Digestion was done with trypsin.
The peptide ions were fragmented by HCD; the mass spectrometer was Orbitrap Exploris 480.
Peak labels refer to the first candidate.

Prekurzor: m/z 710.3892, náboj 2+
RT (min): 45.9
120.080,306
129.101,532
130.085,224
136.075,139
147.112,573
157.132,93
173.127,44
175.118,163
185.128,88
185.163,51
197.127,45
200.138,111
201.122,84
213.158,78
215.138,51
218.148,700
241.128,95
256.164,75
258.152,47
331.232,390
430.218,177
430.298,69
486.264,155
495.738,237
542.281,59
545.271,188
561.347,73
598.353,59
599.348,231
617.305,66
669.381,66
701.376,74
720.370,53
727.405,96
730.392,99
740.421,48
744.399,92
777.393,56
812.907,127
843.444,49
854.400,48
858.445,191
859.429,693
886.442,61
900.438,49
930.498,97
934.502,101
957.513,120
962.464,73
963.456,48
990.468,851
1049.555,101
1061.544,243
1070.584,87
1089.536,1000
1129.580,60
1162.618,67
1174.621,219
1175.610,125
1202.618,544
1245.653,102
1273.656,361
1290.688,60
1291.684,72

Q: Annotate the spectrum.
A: 147.112 (y1), 218.148 (y2), 331.232 (y3), 430.298 (y4), 934.502 (y8), 1162.618 (y10), 258.152 (b2), 486.264 (b4), 617.305 (b5), 730.392 (b6), 859.429 (b7), 430.218 (b7²⁺), 990.468 (b8), 495.738 (b8²⁺), 1089.536 (b9), 545.271 (b9²⁺), 1202.618 (b10), 1273.656 (b11), 129.101 (y1-H2O), 130.085 (y1-NH3), 200.138 (y2-H2O), 201.122 (y2-NH3), 241.128 (b2-NH3), 1061.544 (a9), 1174.621 (a10), 1245.653 (a11), 701.376 (precursor-H2O²⁺), 157.132 (internal LA-CO), 185.128 (internal LA), 185.163 (internal VL-CO), 213.158 (internal VL)

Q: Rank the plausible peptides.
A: {"TRIDMLEMVLAK": "99%"}

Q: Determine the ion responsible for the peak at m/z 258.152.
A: It is b2 at m/z 258.152: the first 2 residues (TR), charge 1+.

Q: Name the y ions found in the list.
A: y1, y2, y3, y4, y8 and y10.

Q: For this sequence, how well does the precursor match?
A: Against the calculated m/z of 710.3885, the error is +0.9 ppm.

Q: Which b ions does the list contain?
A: b2, b4, b5, b6, b7, b8, b9, b10 and b11.